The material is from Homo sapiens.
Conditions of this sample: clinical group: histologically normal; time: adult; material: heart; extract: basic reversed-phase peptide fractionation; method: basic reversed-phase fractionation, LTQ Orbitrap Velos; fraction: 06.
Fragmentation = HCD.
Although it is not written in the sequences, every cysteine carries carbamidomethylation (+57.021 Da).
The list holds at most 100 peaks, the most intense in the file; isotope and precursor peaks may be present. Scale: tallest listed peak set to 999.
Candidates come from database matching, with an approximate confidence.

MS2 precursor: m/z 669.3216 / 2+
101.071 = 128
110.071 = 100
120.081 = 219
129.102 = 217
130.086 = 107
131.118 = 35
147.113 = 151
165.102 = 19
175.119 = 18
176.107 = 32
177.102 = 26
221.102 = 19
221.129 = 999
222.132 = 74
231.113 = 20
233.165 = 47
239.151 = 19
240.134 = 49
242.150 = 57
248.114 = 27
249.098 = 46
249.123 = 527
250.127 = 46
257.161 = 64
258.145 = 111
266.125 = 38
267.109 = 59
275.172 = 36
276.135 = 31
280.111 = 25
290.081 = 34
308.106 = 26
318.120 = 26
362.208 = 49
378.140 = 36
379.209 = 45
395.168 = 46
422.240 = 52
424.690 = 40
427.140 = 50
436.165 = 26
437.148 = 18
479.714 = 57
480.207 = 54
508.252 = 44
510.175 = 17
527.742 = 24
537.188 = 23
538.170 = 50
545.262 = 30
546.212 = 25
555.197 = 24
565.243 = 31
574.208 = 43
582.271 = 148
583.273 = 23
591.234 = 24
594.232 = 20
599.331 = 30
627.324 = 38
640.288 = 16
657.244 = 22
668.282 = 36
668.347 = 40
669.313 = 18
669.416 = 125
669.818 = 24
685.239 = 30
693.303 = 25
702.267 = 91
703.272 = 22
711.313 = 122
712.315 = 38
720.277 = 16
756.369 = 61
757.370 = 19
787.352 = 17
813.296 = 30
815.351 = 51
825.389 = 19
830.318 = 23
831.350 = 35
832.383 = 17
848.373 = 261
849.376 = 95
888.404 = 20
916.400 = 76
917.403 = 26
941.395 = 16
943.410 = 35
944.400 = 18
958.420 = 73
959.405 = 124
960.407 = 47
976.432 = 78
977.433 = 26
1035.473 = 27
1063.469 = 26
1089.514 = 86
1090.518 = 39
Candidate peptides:
1. TFIQHECFQK, 0.99
Formula: C60H88N16O17S
Monoisotopic mass: 1336.6234 Da
Mass error: +3.9 ppm
Matched intensity: 81%
Protein's organism: Homo sapiens
Neutral mass: 1336.629 Da
Order not shown by the fragments: T1-F2
Annotation:
  221.13 a(2)
  249.12 b(2)
  848.37 y(6)
  120.08 Imm-F
  129.10 y(1)-H2O
  147.11 y(1)
  582.27 y(4)
  101.07 Imm-Q
  959.41 y(7)-NH3
  711.31 y(5)
  258.15 y(2)-NH3
  130.09 y(1)-NH3
  110.07 Imm-H
  849.38 y(6) M+1
  1089.51 y(8)
  976.43 y(7)
  916.40 b(7)
  222.13 a(2) M+1
  958.42 y(7)-H2O
  257.16 y(2)-H2O
  756.37 b(6)
  267.11 HE internal
  479.71 y(7)-H2O++
  242.15 IQ internal
  480.21 y(7)-NH3++
  422.24 y(3)
  427.14 HEC internal
  362.21 b(3)
  960.41 y(7)-NH3 M+1
  395.17 QHE internal
  249.10 HE-H2O internal
  250.13 b(2) M+1
  379.21 IQH internal
  508.25 IQHE internal
  574.21 HECF internal
  424.69 y(6)++
  1090.52 y(8) M+1
  712.32 y(5) M+1
  266.13 QH internal
  627.32 b(5)
  275.17 y(2)
  831.35 y(6)-NH3
  290.08 EC internal
  276.14 FQ internal
  565.24 y(4)-NH3
  599.33 a(5)
  545.26 y(8)++
  1035.47 a(8)
  977.43 y(7) M+1
  436.17 CFQ internal
  917.40 b(7) M+1
  308.11 CF internal
  1063.47 b(8)
  693.30 y(5)-H2O
  280.11 CF-CO internal
  555.20 QHEC internal
  583.27 y(4) M+1
  888.40 a(7)
  231.11 b(2)-H2O
  757.37 b(6) M+1
  437.15 ECF internal